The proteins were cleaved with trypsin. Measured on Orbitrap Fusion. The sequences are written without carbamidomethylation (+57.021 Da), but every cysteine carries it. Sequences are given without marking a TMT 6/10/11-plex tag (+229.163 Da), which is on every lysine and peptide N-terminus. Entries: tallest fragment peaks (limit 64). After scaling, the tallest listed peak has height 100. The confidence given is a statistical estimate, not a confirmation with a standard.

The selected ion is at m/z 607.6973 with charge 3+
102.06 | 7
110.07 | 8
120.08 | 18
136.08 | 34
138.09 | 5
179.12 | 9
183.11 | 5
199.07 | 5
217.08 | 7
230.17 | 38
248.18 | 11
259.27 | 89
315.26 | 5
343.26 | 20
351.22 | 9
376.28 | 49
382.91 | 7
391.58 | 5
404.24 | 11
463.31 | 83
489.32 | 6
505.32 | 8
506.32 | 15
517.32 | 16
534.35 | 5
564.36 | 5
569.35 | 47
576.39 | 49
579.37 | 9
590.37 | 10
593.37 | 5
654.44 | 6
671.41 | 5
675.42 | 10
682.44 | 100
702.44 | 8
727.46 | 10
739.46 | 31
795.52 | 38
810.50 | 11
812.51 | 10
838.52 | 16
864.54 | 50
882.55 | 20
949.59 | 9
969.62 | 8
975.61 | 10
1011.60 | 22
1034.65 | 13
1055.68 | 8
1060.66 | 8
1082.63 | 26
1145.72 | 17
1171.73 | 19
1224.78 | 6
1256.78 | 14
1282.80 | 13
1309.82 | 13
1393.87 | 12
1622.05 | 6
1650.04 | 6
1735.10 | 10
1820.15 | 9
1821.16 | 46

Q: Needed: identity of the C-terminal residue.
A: K (lysine).

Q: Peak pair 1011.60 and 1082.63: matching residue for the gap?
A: A residue mass of 71.04, that of alanine (A), matches the observed gap of 71.03.

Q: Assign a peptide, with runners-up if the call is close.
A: LPELLSEAYLSK
Estimated probability: 0.99

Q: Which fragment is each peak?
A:
E immonium	102.06
Y immonium	136.08
SE-H2O internal	199.07
SE internal	217.08
intact tag	230.17
a1	315.26
b1	343.26
y1	376.28
y2	463.31
b3	569.35
y3	576.39
a4	654.44
b4	682.44
y4	739.46
b5	795.52
y5	810.50
b6-H2O	864.54
b6	882.55
b7	1011.60
b8	1082.63

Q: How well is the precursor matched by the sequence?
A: theoretical_mz=607.6973; error=0.0 ppm.

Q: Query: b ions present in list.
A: b1, b3, b4, b5, b6, b7 and b8.

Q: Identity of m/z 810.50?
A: The signal at m/z 810.50 corresponds to y5, namely the last 5 residues (AYLSK), charge 1+.

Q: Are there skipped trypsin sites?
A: There are none.